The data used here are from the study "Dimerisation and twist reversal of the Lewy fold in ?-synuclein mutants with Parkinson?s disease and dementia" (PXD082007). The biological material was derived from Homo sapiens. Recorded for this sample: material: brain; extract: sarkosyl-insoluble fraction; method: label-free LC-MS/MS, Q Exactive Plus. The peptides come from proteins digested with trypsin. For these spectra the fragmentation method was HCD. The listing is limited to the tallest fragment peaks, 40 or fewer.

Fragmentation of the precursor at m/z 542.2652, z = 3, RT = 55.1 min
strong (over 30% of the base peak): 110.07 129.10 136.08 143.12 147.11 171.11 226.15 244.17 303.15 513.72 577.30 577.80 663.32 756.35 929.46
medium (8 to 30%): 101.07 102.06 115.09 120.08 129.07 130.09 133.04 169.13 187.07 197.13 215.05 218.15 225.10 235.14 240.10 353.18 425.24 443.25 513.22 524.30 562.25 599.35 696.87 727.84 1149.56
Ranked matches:
  LGEGDSSVTREEFAK (prob. 0.90)
Mods: none; Chemical formula: C68H109N19O27; Calculated monoisotopic mass: 1623.7740 Da; Precursor mass error: -0.2 ppm; Matched intensity: 43%; Order not fixed by the main ion series: G4-D5, S6-F13
Peak identities: imm(E) (102.06), imm(F) (120.08), y1-H2O (129.10), y1-NH3 (130.09), a2 (143.12), y1 (147.11), b2 (171.11), y2 (218.15), y10++ (577.30), y10++ isotope (577.80), y12++ (663.32), y13++ (727.84), y14++ (756.35)